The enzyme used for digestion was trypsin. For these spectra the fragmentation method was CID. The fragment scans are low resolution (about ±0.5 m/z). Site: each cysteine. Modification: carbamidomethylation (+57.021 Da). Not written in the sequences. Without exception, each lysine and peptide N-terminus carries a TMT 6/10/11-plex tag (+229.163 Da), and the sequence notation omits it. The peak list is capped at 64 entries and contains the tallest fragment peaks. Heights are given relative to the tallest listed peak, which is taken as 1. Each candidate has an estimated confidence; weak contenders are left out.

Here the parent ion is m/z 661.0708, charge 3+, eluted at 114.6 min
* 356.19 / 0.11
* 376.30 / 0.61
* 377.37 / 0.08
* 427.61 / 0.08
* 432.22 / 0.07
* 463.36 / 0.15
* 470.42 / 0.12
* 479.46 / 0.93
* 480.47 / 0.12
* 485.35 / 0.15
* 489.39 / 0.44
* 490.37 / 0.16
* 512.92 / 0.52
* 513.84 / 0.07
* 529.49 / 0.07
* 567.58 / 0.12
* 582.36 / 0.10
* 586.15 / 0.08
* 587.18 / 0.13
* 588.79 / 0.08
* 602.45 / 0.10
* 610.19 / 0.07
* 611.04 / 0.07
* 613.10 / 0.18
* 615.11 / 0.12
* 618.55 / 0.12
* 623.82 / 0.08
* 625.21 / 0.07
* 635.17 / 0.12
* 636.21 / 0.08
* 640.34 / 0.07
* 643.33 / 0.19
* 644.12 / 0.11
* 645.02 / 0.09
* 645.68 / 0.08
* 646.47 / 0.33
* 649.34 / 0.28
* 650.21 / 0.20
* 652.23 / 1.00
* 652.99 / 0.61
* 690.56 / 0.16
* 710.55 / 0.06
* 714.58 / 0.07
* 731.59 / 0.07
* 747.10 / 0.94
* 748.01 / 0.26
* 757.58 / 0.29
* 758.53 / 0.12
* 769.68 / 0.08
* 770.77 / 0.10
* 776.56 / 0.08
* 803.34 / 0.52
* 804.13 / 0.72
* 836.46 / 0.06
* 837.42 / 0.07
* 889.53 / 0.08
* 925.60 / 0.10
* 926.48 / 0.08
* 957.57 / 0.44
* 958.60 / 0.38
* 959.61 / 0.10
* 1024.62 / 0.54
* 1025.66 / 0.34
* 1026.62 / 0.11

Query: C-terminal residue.
Lysine [K].

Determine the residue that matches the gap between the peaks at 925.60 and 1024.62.
The gap equals 99.02 and corresponds to valine (V), which has a residue mass of 99.07.

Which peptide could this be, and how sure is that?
{"SVIEVPAVPEEILK": "almost certain, 99%"}

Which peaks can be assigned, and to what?
376.30 [y1]; 377.37 [y1 iso1]; 463.36 [b7++]; 479.46 [y6++]; 489.39 [y2]; 490.37 [y2 iso1]; 512.92 [b8++]; 602.45 [y3]; 613.10 [y9++]; 640.34 [b4-H2O]; 690.56 [b11++]; 731.59 [y4]; 747.10 [b12++]; 757.58 [b5]; 758.53 [b5 iso1]; 803.34 [b13++]; 836.46 [b6-H2O]; 925.60 [b7]; 957.57 [y6]; 1024.62 [b8]; 1025.66 [b8 iso1]

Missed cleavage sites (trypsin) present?
No site was missed.

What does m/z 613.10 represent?
m/z 613.10 = y9++; the last 9 residues (PAVPEEILK), charge 2+.

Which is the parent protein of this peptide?
Rho GTPase-activating protein 7 (DLC1, Q96QB1), residues 1370 to 1383.

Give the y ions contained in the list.
y1, y2, y3, y4, y6 and y9.